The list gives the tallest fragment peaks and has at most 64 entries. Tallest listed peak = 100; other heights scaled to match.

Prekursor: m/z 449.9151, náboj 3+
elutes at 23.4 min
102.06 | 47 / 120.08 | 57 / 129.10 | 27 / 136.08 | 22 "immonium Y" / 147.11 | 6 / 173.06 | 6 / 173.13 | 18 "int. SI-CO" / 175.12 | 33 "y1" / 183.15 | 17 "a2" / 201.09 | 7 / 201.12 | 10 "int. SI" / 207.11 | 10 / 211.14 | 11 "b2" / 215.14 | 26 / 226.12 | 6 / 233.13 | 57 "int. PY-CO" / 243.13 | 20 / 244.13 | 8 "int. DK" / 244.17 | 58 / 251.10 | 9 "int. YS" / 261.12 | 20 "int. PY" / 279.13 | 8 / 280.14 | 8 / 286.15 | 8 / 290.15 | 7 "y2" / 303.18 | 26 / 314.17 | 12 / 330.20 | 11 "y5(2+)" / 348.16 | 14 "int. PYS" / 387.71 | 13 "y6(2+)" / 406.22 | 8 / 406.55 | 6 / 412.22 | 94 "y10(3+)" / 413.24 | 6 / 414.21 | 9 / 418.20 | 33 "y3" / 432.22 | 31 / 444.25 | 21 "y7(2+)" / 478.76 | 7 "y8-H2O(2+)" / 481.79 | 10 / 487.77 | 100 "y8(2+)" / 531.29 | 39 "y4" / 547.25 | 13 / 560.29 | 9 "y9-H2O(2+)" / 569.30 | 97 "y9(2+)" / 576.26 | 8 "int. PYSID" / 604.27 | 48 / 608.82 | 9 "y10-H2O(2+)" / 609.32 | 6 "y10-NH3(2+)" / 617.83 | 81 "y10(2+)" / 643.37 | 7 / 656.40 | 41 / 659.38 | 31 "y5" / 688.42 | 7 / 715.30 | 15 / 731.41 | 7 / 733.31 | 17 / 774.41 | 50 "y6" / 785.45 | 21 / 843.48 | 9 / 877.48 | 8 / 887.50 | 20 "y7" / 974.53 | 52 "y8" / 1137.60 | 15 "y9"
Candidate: IPYSIDKLQDR
Confidence: firm, 99%
Mods: none
Chemical formula: C60H98N16O19
Theoretical neutral mass: 1346.7194 Da
Share of listed intensity explained: 61%
Cleavages seen: 10 of 10
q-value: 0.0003
Protein: Large ribosomal subunit assembly factor BipA (bipA, F0RG99)
Residues: 493-503
Organism: Cellulophaga lytica

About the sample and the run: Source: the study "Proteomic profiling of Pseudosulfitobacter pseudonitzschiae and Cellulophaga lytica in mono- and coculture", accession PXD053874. The study covers Cellulophaga lytica and Pseudosulfitobacter pseudonitzschiae. Experimental condition: material: cells from agar colonies; medium: RMAR agar (1.2% agar). The proteins underwent trypsin digestion. For these measurements the instrument was Orbitrap Exploris 480 and fragmentation was done by HCD.